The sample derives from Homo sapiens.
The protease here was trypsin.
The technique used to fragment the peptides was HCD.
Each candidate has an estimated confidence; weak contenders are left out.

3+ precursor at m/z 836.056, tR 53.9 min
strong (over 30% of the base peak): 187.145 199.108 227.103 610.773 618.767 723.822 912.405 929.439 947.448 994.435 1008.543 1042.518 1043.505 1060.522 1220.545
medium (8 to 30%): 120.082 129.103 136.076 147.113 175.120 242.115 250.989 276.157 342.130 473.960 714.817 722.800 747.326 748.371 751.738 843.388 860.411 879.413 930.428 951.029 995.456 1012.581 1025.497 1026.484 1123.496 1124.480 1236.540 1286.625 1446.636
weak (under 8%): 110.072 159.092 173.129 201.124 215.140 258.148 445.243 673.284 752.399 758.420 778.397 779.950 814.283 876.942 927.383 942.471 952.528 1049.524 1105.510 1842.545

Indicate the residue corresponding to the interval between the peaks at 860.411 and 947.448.
The gap is 87.037, which matches serine (S), residue mass 87.032.

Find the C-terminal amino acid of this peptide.
Lysine [K].

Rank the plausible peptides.
SNGFFHGISIPEPEDMETLEEK - 99%

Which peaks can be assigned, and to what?
610.773,y10(2+)
1220.545,y10
227.103,int(PE)
1042.518,b10-H2O
199.108,int(PE-CO)
1060.522,b10
1043.505,b10-NH3
947.448,b9
723.822,y12(2+)
994.435,y8
187.145,int(TL-CO)
929.439,b9-H2O
930.428,b9-NH3
1123.496,y9
120.082,immonium F
1286.625,b12
879.413,y7
843.388,b8-NH3
147.113,y1
748.371,y6
129.103,y1-H2O
342.130,int(PED)
1446.636,y12
860.411,b8
747.326,b7
276.157,y2
714.817,y12-H2O(2+)
258.148,y2-H2O
215.140,int(TL)
173.129,int(IS-CO)
673.284,b6-NH3
110.072,immonium H
201.124,int(IS)

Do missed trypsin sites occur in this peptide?
None present.

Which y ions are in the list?
y1, y2, y6, y7, y8, y9, y10 and y12.

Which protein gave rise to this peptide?
Cyclin-dependent kinase-like 4 (CDKL4, Q5MAI5), residues 230 to 251.